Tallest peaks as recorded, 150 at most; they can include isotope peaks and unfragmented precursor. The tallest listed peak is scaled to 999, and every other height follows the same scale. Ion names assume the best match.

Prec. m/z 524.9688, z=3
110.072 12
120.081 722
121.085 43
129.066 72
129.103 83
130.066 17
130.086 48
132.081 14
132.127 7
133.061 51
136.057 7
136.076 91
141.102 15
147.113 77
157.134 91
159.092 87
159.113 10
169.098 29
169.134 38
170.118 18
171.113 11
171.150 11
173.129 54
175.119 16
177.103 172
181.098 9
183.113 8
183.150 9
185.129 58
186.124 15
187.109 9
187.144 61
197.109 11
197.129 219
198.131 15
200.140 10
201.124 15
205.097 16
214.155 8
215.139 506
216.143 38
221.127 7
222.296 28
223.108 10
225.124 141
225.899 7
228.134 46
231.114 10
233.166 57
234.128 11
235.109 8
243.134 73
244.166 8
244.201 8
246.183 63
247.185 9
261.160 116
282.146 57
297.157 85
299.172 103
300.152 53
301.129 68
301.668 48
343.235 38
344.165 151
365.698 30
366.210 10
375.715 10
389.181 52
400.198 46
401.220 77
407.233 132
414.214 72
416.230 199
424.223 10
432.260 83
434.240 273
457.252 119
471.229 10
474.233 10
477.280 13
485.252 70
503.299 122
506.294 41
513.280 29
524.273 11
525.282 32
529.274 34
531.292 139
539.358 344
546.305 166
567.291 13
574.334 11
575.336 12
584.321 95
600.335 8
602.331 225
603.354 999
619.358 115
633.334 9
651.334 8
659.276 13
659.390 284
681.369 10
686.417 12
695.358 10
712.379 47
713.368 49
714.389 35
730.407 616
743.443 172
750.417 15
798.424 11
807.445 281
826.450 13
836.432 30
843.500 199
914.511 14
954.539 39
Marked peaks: y1 at 147.11, y2 at 246.18, y3 at 432.26, y4 at 546.31, y5 at 659.39, b2 at 186.12, b4 at 434.24, b5 at 531.29, b6 at 602.33, b6++ at 301.67, b7++ at 365.70, b9 at 914.51, y1-H2O at 129.10, y1-NH3 at 130.09, y4-NH3 at 529.27, y8-NH3 at 954.54, y13-NH3++ at 714.39, b2-NH3 at 169.10, b4-H2O at 416.23, b5-H2O at 513.28, b6-H2O at 584.32, b7-H2O at 712.38, b7-NH3 at 713.37, b8-NH3 at 826.45, a5 at 503.30, a6 at 574.33, int(PAQ) at 297.16, int(AIN) at 299.17, int(NWV) at 400.20, int(INW) at 414.21, int(AINW) at 485.25, imm. F at 120.08, imm. W at 159.09, imm. F isotope at 121.09, y2 isotope at 247.19
Likeliest peptide: KGFTPAQLAINWVK
Certainty: 0.99
Mods: none
Chemical formula: C75H117N19O18
Share of listed intensity explained: 37%
Protein match: NADP-dependent oxidoreductase domain-containing protein (SMACR_00518, A0A8S9A5I5)
Protein positions: 254-267
Protein's organism: Sordaria macrospora
Observed mass: 1571.885 Da

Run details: Origin (species): Sordaria macrospora. The sample: material: mycelium; medium: Sordaria Westergaard's medium with 50 nM biotin and 40 mg/L arginine; time: 4 days growth; treatment: biotin boost 10 µM, 30 min; extract: biotin affinity purification (Strep-Tactin). The digestion used trypsin. Data were collected on Q Exactive HF. The peak lists were processed by MaxQuant, which moves fragments of known charge to their 1+ m/z.